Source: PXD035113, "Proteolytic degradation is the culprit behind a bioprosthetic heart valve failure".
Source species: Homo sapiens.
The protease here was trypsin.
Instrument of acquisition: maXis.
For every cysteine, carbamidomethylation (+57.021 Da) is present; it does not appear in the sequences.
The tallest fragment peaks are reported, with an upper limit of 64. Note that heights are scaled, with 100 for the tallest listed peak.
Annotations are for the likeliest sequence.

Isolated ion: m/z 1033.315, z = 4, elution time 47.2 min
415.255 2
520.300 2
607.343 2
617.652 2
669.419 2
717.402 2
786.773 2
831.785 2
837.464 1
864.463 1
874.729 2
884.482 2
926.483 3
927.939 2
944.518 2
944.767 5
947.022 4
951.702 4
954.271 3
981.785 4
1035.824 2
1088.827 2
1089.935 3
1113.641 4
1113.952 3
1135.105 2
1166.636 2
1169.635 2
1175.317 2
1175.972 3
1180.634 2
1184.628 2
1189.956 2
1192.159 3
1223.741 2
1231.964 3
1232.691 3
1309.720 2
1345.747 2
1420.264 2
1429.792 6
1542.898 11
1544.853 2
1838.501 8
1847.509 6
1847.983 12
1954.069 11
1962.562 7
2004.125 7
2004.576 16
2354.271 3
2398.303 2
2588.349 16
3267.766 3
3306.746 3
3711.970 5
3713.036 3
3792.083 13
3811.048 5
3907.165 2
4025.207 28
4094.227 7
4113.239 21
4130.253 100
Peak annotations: 520.30: y5, 864.46: y9, 2588.35: y25, 837.46: b7, 1429.79: b13, 1542.90: b14, 1175.32: b33+++, 3711.97: b35, 3811.05: b36, 1962.56: b37++, 4025.21: b38, 1847.51: b35-H2O++, 1847.98: b35-NH3++, 3907.17: b37-NH3, 1954.07: b37-NH3++, 2004.58: b38-NH3++, 415.26: int TVLT
Ranked matches:
1) LLSHCLLVTLAAHLPAEFTPAVHASLDKFLASVSTVLTS (90%)
Chemical formula: C189H305N47O54S; Monoisotopic mass: 4129.2286 Da; Explained intensity: 34%; Protein match: Hemoglobin subunit alpha (HBA1, P69905); Species: Homo sapiens; Observed mass: 4129.231 Da; Termini: one end was not made by the enzyme